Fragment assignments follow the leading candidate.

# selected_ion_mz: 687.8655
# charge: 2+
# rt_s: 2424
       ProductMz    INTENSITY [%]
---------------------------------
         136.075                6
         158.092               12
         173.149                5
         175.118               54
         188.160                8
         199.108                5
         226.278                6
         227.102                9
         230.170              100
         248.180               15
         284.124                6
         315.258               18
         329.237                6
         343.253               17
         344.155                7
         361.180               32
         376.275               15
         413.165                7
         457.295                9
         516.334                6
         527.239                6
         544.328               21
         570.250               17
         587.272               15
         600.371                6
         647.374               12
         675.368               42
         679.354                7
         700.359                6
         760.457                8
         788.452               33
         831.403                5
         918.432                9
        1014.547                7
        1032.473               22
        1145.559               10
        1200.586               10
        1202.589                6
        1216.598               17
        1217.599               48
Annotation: 175.118 y1; 361.180 y3; 587.272 y5; 700.359 y6; 831.403 y7; 918.432 y8; 1032.473 y9; 343.253 b1; 457.295 b2; 544.328 b3; 675.368 b4; 788.452 b5; 1014.547 b7; 158.092 y1-NH3; 344.155 y3-NH3; 570.250 y5-NH3; 315.258 a1; 516.334 a3; 647.374 a4; 760.457 a5; 679.354 parent-NH3^2; 199.108 internal PE-CO; 227.102 internal PE; 284.124 internal PEG; 413.165 internal PEGE; 230.170 cleaved tag
Proposed peptide: [+229.1629]-LNSMLPEGER
Chance of being right: 0.99
Could also be: n/a
PTMs: a TMT 6/10/11-plex tag on the N-terminus
Calculated mass: 1373.7176 Da
Error: -0.8 ppm
Explained intensity: 75%
Protein: BLOC-1-related complex subunit 5 (BORCS5, Q969J3)
Protein positions: 173-182
Taxon: Homo sapiens
Order not fixed by the main ion series: P6-E7, G8-E9

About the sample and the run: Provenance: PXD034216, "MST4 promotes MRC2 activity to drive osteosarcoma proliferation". Material from Homo sapiens was analysed. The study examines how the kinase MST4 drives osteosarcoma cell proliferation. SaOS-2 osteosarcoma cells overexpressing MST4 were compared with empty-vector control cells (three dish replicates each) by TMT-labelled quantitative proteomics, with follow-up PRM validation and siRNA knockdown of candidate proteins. Digestion was done with trypsin. The peptide ions were fragmented by HCD; the mass spectrometer was Orbitrap Fusion.